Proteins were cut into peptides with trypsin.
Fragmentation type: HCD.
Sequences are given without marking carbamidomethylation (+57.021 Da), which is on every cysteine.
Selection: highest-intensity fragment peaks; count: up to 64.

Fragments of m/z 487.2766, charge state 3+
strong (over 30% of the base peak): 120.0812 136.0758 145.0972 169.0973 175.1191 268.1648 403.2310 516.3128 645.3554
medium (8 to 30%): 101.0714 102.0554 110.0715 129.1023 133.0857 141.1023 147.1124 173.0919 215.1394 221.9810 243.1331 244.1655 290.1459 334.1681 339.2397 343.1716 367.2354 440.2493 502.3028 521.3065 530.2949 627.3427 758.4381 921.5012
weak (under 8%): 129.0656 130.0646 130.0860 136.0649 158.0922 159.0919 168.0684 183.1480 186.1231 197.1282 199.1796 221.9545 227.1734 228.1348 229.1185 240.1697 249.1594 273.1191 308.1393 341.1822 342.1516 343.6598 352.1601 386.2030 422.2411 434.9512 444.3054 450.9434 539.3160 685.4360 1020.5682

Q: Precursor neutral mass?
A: 1458.808 Da = 3 × (m/z − 1.00728).

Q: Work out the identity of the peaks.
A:
102.0554 imm E
136.0758 imm Y
141.1023 int(AP-28)
145.0972 a2
158.0922 y1-17
169.0973 int(AP)
173.0919 b2
175.1191 y1
199.1796 int(IL-28)
215.1394 int(IE-28)
227.1734 int(IL)
229.1185 int(LD)
243.1331 int(IE)
268.1648 int(PAV)
273.1191 y2-17
290.1459 y2
341.1822 b4
367.2354 int(PAVV)
386.2030 y3-17
403.2310 y3
422.2411 b5-18
440.2493 b5
516.3128 y4
521.3065 b6-18
530.2949 int(PAVVY)
539.3160 b6
627.3427 y5-18
645.3554 y5
758.4381 y6
921.5012 y7
1020.5682 y8

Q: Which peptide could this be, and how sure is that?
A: TAPAVVYIEILDR - 0.99

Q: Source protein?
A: Serine protease HTRA2, mitochondrial (HTRA2, O43464), residues 157 to 169.

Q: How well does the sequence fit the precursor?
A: The theoretical value, m/z 487.2767, yields a relative error of -0.2 ppm.

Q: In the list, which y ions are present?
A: y1, y2, y3, y4, y5, y6, y7 and y8.